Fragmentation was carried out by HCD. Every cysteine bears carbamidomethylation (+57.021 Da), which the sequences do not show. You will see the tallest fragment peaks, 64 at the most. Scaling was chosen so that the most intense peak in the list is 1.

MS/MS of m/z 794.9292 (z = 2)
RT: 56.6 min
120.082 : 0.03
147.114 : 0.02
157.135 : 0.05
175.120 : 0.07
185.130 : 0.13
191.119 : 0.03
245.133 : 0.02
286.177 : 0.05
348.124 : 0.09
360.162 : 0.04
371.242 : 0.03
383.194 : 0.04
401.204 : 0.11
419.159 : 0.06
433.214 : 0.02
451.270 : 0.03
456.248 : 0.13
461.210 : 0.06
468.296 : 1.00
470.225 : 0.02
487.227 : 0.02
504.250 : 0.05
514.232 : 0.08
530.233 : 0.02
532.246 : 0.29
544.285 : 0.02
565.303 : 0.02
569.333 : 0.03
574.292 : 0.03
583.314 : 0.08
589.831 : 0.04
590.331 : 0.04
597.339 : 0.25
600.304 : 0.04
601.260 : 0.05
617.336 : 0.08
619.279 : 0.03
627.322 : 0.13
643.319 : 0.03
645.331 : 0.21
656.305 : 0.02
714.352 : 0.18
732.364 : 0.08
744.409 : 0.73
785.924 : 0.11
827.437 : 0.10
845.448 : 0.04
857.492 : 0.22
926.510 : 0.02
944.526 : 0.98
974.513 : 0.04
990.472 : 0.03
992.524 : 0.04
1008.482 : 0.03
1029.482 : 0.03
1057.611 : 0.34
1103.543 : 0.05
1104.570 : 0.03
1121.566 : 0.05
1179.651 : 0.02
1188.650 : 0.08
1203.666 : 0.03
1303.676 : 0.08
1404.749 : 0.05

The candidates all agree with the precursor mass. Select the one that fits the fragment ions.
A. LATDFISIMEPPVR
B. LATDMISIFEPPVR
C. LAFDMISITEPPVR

Final answer: B, LATDMISIFEPPVR. Count the b and y ions that match: 11 for A, 19 for B and 7 for C.

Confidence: high
Interpreted peaks: imm F at 120.082 | a2 at 157.135 | y1 at 175.120 | b2 at 185.130 | MI internal at 245.133 | b3 at 286.177 | TDM internal at 348.124 | DMI internal at 360.162 | y3 at 371.242 | b4-H2O at 383.194 | b4 at 401.204 | ATDM internal at 419.159 | y4-NH3 at 451.270 | TDMI internal at 461.210 | y4 at 468.296 | a5 at 504.250 | b5-H2O at 514.232 | b5 at 532.246 | y5 at 597.339 | a6 at 617.336 | b6-H2O at 627.322 | b6 at 645.331 | b7-H2O at 714.352 | b7 at 732.364 | y6 at 744.409 | parent-H2O²⁺ at 785.924 | b8-H2O at 827.437 | b8 at 845.448 | y7 at 857.492 | y8-H2O at 926.510 | y8 at 944.526 | b9-H2O at 974.513 | b9 at 992.524 | y9 at 1057.611 | b10-H2O at 1103.543 | b10 at 1121.566 | y10 at 1188.650 | y11 at 1303.676